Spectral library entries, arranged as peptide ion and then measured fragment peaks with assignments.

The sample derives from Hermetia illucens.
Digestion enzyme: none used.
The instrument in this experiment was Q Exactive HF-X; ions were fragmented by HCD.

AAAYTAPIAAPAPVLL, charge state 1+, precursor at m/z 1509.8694
169.097,18
169.133,16
183.149,16
197.129,36
211.144,14
214.118,11 b3
215.891,8
240.134,14 AAP internal
245.186,15 y2
266.150,11 PAP internal
282.181,41 API internal
285.156,13
297.156,17
310.213,34 PVL internal
311.172,14 AAPA internal
318.145,11
325.224,11
337.224,11
353.218,63 APIA internal
356.193,9
365.218,49 PAPV internal
368.193,43
379.235,8
386.203,16
389.182,16
396.260,11
407.191,9 AAYT internal
415.198,11
424.255,39
433.208,10 YTAP internal
436.256,17
439.230,11
441.308,100 y4
460.219,26
478.229,22 b5
478.303,42 PAPVL internal
486.235,18
493.314,8
495.292,30
504.245,14
507.293,18
521.310,35 PIAAPA internal
531.256,47
549.266,33 b6
549.344,9
557.272,11
566.330,25
578.330,16
602.293,11
609.397,90 y6
628.309,9
646.317,9 b7
649.367,19
670.358,9
680.434,27 y7
717.445,9
720.404,10
729.394,8
741.393,15 b8-H2O
759.400,11 b8
812.430,21 b9-H2O
830.430,14
883.468,13 b10-H2O
961.608,15 y10
Probability: 99%